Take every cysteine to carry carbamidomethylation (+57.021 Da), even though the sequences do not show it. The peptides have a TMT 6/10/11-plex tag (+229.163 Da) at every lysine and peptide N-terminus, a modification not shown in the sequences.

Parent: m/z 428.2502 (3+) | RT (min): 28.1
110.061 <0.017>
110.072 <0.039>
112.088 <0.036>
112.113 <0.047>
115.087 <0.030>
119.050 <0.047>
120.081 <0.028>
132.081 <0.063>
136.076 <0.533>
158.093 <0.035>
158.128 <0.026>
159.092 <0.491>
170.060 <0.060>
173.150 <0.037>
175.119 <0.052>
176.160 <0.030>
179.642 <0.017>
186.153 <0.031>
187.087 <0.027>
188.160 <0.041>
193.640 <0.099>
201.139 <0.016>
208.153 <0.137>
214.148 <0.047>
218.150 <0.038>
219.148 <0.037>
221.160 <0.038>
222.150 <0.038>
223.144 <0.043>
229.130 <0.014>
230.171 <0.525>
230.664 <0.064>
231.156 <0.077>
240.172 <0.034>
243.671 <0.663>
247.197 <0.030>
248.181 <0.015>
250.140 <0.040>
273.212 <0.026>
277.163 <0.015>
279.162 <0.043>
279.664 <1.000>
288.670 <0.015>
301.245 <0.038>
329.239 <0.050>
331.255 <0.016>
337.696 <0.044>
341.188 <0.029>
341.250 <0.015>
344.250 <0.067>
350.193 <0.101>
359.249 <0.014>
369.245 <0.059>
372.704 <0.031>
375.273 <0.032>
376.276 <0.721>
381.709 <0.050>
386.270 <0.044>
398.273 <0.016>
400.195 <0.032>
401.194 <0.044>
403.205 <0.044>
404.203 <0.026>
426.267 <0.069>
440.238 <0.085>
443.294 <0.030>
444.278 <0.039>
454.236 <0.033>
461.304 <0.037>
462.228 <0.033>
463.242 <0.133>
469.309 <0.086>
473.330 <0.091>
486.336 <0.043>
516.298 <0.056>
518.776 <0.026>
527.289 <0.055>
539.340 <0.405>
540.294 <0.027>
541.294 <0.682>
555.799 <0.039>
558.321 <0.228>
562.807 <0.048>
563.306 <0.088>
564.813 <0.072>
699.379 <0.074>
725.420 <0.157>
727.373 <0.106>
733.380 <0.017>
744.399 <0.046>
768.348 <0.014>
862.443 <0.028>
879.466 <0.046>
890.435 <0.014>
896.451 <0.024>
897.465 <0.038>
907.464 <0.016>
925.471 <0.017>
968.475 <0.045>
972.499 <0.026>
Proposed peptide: TGQEVYK
Estimated probability: 0.60
Close rivals: something else - 0.40
Neutral mass: 1281.729 Da
Fragment annotation: y1 376.276 | y2 539.340 | b3 516.298 | b6 907.464 | y1-NH3 359.249 | immonium Y 136.076 | intact tag 230.171

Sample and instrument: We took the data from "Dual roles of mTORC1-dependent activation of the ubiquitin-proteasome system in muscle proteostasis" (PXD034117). Organism: Mus musculus. Recorded for this sample: material: skeletal muscle. Proteins were digested with trypsin. The data come from Q Exactive HF.